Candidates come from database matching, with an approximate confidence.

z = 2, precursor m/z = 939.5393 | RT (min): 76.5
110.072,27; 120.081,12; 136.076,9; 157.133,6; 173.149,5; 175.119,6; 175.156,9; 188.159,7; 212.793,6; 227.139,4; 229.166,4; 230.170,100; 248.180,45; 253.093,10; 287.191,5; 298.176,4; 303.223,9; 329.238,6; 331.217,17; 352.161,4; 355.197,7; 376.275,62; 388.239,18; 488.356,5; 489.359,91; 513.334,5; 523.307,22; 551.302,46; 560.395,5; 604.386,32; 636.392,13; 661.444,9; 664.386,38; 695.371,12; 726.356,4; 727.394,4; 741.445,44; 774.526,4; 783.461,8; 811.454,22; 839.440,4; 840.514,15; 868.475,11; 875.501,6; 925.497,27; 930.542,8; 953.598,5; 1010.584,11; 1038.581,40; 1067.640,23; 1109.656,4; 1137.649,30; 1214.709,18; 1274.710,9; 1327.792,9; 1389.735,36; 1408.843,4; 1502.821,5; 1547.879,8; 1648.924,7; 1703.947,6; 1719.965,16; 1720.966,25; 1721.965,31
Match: [TMT6plex]-TGYLFGGLVHDIK[TMT6plex]
Reliability: confident
Competing matches: none
Mass error: -9.4 ppm; Share of listed intensity explained: 77%; Bonds covered: 12 of 12; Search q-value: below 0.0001; From protein: Anion exchange protein (SLC4A1, Q2Z1P9); Species: Equus caballus; Measured neutral mass: 1877.064 Da
Matched peaks: [(376.275, "y1"), (489.359, "y2"), (604.386, "y3"), (741.445, "y4"), (840.514, "y5"), (953.598, "y6"), (1067.640, "y8"), (1214.709, "y9"), (1327.792, "y10"), (1547.879, "y12"), (331.217, "b1"), (388.239, "b2"), (551.302, "b3"), (664.386, "b4"), (811.454, "b5"), (868.475, "b6"), (925.497, "b7"), (1038.581, "b8"), (1137.649, "b9"), (1274.710, "b10"), (1389.735, "b11"), (695.371, "b11^2"), (1502.821, "b12"), (303.223, "a1"), (523.307, "a3"), (636.392, "a4"), (783.461, "a5"), (1010.584, "a8"), (1109.656, "a9"), (930.542, "p-18^2"), (253.093, "int(HD)"), (352.161, "int(VHD)"), (110.072, "immonium H"), (120.081, "immonium F"), (136.076, "immonium Y"), (230.170, "whole tag")]

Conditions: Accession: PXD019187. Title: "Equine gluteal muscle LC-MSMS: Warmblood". Source organism: Equus caballus. The study asks which molecular changes drive myofibrillar myopathy (MFM) in Warmblood horses. Gluteus medius biopsies from 5 MFM and 4 control Warmblood horses were profiled by TMT10 quantitative proteomics alongside a separate mRNA-seq dataset. Sample details: strain: Warmblood; material: gluteus medius muscle; mixed groups: myofibrillar myopathy and control horses in one TMT10 set; extract: RIPA buffer protein extract, tryptic peptides. Digest: trypsin. Instrument used: Q Exactive HF.